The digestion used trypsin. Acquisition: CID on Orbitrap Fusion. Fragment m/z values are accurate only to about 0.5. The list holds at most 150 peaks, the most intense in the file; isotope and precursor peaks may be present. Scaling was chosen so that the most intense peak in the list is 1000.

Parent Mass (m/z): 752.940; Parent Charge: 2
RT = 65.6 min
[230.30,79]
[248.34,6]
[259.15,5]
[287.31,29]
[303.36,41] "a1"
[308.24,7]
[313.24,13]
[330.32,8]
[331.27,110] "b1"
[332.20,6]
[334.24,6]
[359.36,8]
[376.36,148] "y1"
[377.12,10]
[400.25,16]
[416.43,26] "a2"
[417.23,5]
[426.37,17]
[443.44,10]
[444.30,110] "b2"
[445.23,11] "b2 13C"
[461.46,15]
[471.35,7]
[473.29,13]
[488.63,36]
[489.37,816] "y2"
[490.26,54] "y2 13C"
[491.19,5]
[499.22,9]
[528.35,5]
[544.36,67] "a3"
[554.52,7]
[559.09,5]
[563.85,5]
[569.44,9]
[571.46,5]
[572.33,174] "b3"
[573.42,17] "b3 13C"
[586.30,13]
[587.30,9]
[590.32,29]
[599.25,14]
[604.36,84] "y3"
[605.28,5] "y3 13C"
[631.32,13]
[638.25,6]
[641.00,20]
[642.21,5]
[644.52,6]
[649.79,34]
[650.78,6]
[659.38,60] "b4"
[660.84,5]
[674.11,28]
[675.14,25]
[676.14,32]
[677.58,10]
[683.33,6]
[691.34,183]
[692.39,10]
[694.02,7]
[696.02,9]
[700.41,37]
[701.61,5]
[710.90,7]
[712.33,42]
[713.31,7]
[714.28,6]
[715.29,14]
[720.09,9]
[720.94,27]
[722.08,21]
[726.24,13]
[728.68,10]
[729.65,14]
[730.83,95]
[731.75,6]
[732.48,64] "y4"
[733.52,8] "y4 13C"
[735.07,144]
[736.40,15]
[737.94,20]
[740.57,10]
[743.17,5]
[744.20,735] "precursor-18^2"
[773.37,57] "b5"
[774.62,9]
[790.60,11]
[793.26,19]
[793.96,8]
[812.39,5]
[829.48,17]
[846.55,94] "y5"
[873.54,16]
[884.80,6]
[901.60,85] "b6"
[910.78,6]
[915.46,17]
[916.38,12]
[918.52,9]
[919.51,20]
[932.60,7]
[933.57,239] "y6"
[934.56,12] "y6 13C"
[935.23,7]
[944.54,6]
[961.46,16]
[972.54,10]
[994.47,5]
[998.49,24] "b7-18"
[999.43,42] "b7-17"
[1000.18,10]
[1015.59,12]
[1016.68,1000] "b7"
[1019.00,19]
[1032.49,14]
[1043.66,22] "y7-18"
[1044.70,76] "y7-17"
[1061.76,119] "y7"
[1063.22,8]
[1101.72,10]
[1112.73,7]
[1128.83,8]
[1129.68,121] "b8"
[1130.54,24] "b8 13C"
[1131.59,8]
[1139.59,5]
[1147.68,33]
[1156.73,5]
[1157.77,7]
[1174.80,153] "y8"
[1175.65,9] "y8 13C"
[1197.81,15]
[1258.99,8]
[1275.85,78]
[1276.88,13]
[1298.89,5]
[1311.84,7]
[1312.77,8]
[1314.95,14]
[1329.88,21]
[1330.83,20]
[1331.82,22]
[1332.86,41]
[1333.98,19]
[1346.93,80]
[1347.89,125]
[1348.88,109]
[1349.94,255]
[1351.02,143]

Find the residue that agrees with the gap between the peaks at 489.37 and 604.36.
The spacing comes out at 114.99. That corresponds to aspartate (D), residue mass 115.03.

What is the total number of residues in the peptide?
Peptide length = 9 residues.

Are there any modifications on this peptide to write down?
Yes, specifically a TMT 6/10/11-plex tag on the N-terminus and a TMT 6/10/11-plex tag on K9.

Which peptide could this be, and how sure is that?
[TMT6plex]-TLQSNQDLK[TMT6plex]
ID confidence: high

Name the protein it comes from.
Arsenite methyltransferase (PAPYR_6075, A0ABQ8UL97), residues 21 to 29.

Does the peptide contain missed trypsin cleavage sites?
No.

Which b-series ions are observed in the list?
b1, b2, b3, b4, b5, b6, b7 and b8.